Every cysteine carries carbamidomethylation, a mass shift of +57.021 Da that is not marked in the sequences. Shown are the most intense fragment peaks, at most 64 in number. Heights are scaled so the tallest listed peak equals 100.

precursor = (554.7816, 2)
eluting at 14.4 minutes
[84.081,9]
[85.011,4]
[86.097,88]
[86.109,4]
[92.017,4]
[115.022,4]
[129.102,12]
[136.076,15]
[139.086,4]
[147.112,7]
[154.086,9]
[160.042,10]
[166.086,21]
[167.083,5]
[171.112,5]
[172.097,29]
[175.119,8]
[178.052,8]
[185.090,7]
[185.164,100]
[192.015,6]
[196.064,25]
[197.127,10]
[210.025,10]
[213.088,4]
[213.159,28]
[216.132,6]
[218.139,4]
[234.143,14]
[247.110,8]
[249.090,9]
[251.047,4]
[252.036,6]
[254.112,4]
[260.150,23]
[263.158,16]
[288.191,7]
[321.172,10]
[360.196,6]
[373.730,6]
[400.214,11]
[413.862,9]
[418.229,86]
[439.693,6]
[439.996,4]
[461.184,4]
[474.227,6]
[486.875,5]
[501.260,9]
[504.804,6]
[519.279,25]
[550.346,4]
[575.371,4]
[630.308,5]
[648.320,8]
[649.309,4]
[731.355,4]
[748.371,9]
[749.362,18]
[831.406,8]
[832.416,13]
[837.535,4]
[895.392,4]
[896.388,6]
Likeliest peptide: IVM[+15.9949]TQ[+0.9840]TPSSK
ID confidence: 99%
Competing matches: none close
Modifications: oxidation on M3 and deamidation on Q5 | Calculated mass: 1107.5482 Da | Intensity explained: 59% | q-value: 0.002 | Measured neutral mass: 1107.549 Da
Fragment ions:
84.081 imm. K-NH3
86.097 imm. L/I
129.102 y1-H2O
147.112 y1
167.083 int. PS-H2O
185.090 int. PS
185.164 a2
213.159 b2
216.132 y2-H2O
234.143 y2
247.110 int. VM[+15.9949]
249.090 int. M[+15.9949]T
321.172 y3
360.196 b3
400.214 y4-H2O
418.229 y4
439.693 y8-H2O++
501.260 y5-H2O
519.279 y5
630.308 y6-H2O
648.320 y6
731.355 y7-H2O
749.362 y7
896.388 y8

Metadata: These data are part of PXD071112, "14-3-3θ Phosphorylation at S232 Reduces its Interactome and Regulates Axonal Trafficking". organism=Mus musculus. The protease here was trypsin. Recorded with HCD fragmentation (instrument: LTQ Orbitrap Velos).